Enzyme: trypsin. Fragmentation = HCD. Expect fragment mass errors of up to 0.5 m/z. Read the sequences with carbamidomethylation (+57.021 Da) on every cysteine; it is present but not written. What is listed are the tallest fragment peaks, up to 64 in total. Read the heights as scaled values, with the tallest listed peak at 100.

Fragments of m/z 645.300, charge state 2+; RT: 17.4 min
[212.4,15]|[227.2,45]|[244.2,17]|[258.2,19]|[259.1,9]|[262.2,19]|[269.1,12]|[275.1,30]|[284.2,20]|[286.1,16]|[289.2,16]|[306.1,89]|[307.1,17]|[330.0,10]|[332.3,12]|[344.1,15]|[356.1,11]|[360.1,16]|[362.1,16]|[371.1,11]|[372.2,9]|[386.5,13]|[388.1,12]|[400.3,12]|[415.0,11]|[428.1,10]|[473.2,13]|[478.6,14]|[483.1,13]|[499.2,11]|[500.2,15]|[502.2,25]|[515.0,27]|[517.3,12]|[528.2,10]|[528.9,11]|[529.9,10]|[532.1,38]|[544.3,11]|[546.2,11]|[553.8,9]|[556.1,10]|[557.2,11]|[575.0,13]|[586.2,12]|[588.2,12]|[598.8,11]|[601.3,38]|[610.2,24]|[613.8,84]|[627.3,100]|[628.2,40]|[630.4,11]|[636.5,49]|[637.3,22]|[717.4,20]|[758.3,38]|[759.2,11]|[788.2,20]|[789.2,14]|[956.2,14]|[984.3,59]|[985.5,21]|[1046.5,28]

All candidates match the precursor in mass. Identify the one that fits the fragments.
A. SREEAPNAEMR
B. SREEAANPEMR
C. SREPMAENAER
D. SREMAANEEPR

Answer: B

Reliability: almost certain
Fragment assignments: 306.1 y2, 532.1 y4, 717.4 y6, 788.2 y7, 1046.5 y9, 244.2 b2, 502.2 b4, 758.3 b7, 984.3 b9, 227.2 b2-NH3, 356.1 b3-NH3, 556.1 b5-NH3, 627.3 b6-NH3, 636.5 p-H2O 2+, 628.2 b6-NH3 13C, 759.2 b7 13C, 985.5 b9 13C